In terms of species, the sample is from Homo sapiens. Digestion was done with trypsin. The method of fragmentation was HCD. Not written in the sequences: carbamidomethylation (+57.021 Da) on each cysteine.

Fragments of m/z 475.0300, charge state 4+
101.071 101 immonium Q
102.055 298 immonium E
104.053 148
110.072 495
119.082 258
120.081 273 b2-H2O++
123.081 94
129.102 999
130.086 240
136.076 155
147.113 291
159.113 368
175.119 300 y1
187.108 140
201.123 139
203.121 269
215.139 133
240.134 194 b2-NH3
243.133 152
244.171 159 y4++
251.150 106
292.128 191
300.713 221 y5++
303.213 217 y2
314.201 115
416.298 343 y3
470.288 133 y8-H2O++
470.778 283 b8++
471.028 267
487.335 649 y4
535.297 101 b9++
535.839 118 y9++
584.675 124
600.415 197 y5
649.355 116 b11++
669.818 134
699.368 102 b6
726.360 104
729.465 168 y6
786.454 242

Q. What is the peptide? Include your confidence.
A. KQELAEKLEVEIAIKR
Est. probability: 0.90

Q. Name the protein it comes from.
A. E3 ubiquitin-protein ligase TRIM21 (TRIM21, P19474), residues 149 to 164.